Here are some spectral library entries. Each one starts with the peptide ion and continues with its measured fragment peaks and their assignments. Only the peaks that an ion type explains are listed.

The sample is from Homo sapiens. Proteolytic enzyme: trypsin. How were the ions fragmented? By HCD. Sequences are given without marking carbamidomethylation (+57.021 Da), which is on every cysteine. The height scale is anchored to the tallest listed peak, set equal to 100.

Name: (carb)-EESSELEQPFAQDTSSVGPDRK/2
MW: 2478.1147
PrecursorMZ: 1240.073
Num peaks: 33
102.055 18 Imm-E
120.081 13 Imm-F
145.061 13 a1
173.055 81 b1
199.071 19 internal ES-H2O
217.081 21 internal ES
243.134 17 internal EL
258.109 11 internal EQ
286.103 32 internal ESS-H2O
302.098 56 b2
303.214 51 y2
304.113 13 internal ESS
330.165 19 internal SEL
361.135 19 a3
371.120 35 b3-H2O
371.192 12 internal LEQ
389.130 80 b3
444.222 16 internal QPFA
458.152 42 b4-H2O
515.295 12 y4
555.288 11 y5-NH3
572.315 58 y5
587.194 100 b5-H2O
605.206 16 b5
671.383 14 y6
718.288 13 b6
758.416 23 y7
845.449 22 y8
946.495 86 y9
1061.524 26 y10
1189.581 19 y11
1260.620 28 y12
1504.736 70 y14
Certainty: 0.99